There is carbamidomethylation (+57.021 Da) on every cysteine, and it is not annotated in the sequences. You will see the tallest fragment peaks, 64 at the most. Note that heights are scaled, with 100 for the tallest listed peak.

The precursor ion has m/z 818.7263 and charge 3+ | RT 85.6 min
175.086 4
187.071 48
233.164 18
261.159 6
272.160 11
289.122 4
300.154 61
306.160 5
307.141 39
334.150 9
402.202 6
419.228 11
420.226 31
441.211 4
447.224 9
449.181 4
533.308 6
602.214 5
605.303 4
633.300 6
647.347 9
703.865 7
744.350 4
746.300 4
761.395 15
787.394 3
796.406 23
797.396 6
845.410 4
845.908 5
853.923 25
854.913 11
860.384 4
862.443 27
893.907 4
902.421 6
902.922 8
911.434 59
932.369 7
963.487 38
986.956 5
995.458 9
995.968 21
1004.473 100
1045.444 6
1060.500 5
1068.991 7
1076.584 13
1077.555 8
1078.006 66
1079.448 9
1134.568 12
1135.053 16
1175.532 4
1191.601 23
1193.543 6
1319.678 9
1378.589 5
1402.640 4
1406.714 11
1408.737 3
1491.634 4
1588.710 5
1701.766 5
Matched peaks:
mz,ion
187.071,b2
233.164,internal-LF-CO
261.159,internal-LF
272.160,a3
300.154,b3
307.141,y2
419.228,a4
420.226,y3
447.224,b4
449.181,internal-FWD
533.308,y4
605.303,a5
633.300,b5
647.347,y5
703.865,y12++
761.395,y6
787.394,y14-H2O++
796.406,y14++
845.410,y7-NH3
853.923,y15++
862.443,y7
902.421,y16-H2O++
902.922,y16-NH3++
911.434,y16++
963.487,y8
995.458,y17-H2O++
995.968,y17-NH3++
1004.473,y17++
1068.991,y18-H2O++
1076.584,y9
1078.006,y18++
1191.601,y10
1378.589,b12
1406.714,y12
Proposed peptide: GELFWDDGQSKDLTTNNILCK
Estimated confidence: 99%
Modifications: only the fixed ones
Formula: C106H164N28O37S
Theoretical neutral mass: 2453.1533 Da
Precursor mass error: +1.5 ppm
Explained intensity: 80%
Bonds covered: 16 of 20
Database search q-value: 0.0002
From protein: Sucrase-isomaltase, intestinal (Mgam, A0A571BF69)

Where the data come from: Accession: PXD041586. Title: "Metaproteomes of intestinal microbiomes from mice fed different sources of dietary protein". Sample conditions: strain: C57BL/6J; material: feces; treatment: 20% casein protein diet. Protease used: trypsin. Instrument: Q Exactive HF (fragmentation by HCD).